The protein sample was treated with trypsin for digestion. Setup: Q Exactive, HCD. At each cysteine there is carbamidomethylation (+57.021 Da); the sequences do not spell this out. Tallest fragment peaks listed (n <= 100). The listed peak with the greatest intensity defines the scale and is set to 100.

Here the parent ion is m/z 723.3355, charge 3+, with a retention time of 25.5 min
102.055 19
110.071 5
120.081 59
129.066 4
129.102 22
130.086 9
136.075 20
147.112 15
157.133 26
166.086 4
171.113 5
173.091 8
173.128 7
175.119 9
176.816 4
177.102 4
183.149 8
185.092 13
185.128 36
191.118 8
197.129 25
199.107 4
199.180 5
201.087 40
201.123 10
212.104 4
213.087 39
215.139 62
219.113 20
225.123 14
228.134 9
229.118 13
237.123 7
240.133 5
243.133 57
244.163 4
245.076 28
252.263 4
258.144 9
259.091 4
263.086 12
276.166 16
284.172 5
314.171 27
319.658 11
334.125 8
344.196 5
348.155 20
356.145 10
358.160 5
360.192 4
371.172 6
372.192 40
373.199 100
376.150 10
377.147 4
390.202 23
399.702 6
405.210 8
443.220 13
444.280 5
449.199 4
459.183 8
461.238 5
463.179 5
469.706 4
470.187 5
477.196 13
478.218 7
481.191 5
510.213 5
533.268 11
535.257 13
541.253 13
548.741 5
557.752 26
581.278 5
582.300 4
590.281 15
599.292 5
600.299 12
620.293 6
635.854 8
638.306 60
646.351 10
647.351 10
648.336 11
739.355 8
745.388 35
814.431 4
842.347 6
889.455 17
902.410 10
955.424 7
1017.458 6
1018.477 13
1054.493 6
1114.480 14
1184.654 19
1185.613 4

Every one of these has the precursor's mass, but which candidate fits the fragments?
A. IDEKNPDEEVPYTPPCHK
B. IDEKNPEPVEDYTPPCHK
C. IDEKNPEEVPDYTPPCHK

Answer: C

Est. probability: 99%
Identified fragments: y5+ 638.306, y9++ 557.752, y1-H2O+ 129.102, imm(Y) 136.075, imm(E) 102.055, y1+ 147.112, y9+ 1114.480, y4+ 541.253, b2+ 229.118, b5+ 600.299, y5++ 319.658, y7+ 902.410, a2+ 201.123, y1-NH3+ 130.086, y6+ 739.355, b8++ 478.218, b8+ 955.424, b9+ 1054.493, y8+ 1017.458, b3+ 358.160, y9-H2O++ 548.741, imm(H) 110.071, y2+ 284.172, b8-NH3++ 469.706
Probably mixed in: IAELENQLQETR/2 at m/z 722.37, with y1+ 175.119, b2+ 185.128, y2+ 276.166, b3+ 314.171, y3+ 405.210, y4+ 533.268, y5+ 646.351